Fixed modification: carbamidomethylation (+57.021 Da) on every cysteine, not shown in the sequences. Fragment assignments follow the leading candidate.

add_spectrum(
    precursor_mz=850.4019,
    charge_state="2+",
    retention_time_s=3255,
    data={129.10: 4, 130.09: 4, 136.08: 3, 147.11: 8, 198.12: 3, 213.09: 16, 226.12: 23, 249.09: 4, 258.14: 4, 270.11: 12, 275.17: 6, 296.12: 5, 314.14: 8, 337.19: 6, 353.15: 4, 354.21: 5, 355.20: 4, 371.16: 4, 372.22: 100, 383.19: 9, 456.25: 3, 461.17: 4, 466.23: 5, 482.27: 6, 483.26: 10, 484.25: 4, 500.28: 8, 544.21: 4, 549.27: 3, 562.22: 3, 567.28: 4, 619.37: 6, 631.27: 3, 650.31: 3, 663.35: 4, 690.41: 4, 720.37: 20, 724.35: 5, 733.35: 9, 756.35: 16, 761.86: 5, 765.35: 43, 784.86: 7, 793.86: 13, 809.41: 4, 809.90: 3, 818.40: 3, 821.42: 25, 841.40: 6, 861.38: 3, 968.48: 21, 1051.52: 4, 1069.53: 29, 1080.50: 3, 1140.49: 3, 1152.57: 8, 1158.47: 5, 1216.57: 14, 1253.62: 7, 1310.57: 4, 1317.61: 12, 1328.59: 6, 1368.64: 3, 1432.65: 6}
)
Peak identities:
mz,ion
147.11,y1+
275.17,y2+
372.22,y3+
500.28,y4+
663.35,y5+
720.37,y6+
821.42,y7+
968.48,y8+
1069.53,y9+
1216.57,y10+
1317.61,y11+
1432.65,y12+
765.35,y13++
793.86,y14++
383.19,b4+
484.25,b5+
631.27,b6+
1328.59,b12+
129.10,y1-H2O+
130.09,y1-NH3+
258.14,y2-NH3+
354.21,y3-H2O+
355.20,y3-NH3+
482.27,y4-H2O+
483.26,y4-NH3+
1051.52,y9-H2O+
1152.57,y10-CH4SO+
1253.62,y11-CH4SO+
650.31,y11-H2O++
1368.64,y12-CH4SO+
733.35,y13-CH4SO++
756.35,y13-H2O++
761.86,y14-CH4SO++
784.86,y14-H2O++
466.23,b5-H2O+
567.28,b6-CH4SO+
861.38,b8-H2O+
1310.57,b12-H2O+
456.25,a5+
818.40,p-CH4SO++
841.40,p-H2O++
198.12,int. QP-CO
213.09,int. PD
226.12,int. QP
249.09,int. TM[Oxidation]
270.11,int. GPD
296.12,int. PDT-H2O
314.14,int. PDT
371.16,int. GPDT
461.17,int. PDTM[Oxidation]
562.22,int. PDTM[Oxidation]T
136.08,imm(Y)
Peptide: LGPDTM[Oxidation]TFTGYQPQK
Match confidence: firm
Other possibilities: none
Mods: oxidation on M6
Formula: C75H114N18O25S
Calculated mass: 1698.7923 Da
Precursor mass error: -1.8 ppm
Cleavages seen: 14 of 14
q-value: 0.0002
Neutral mass: 1698.789 Da
Order not shown by the fragments: none

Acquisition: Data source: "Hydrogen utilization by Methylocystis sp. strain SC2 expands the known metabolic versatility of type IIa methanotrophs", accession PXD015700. Source species: Methylocystis hydrogenophila. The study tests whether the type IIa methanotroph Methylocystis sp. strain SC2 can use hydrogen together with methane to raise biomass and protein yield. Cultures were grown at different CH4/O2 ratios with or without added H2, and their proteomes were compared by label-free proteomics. Sample conditions: strain: SC2; material: cells. Digest: trypsin. MS instrument: Q Exactive.